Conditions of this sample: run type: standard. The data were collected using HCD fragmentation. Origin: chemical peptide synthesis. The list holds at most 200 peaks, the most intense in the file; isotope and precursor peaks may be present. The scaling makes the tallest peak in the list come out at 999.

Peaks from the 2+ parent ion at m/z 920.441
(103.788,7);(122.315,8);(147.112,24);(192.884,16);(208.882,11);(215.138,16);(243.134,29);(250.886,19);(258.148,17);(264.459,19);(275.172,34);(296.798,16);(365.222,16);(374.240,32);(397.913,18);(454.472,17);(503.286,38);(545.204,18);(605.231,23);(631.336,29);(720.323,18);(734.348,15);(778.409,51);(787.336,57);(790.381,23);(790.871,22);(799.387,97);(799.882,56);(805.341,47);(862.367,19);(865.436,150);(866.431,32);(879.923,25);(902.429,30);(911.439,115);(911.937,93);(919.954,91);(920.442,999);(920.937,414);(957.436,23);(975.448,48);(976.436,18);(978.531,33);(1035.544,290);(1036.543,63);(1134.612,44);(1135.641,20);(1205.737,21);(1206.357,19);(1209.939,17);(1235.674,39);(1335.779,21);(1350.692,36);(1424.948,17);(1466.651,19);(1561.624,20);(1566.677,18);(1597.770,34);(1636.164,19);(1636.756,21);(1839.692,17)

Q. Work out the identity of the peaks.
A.
147.112	y1
275.172	y2
374.240	y3
503.286	y4
631.336	y5
778.409	y6
865.436	y7
978.531	y8
1035.544	y9
1134.612	y10
1235.674	y11
1350.692	y12
1597.770	y14
799.387	y14++
243.134	b2
605.231	b5
805.341	b7
862.367	b8
975.448	b9
1466.651	b13
258.148	y2-NH3
790.381	y14-H2O++
790.871	y14-NH3++
787.336	b7-H2O
957.436	b9-H2O
215.138	a2
911.439	parent-H2O++
920.442	parent++
799.882	y14++ isotope
911.937	parent-H2O++ isotope
920.937	parent++ isotope
1036.543	y9 isotope

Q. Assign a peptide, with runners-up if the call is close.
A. LESC[Carbamidomethyl]DTVGLSFQEVQK
Reliability: 0.99

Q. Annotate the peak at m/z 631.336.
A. m/z 631.336 is identified as y5, representing the last 5 residues (QEVQK), charge 1+.

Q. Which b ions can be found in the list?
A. b2, b5, b7, b8, b9 and b13.

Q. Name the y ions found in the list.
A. y1, y2, y3, y4, y5, y6, y7, y8, y9, y10, y11, y12 and y14.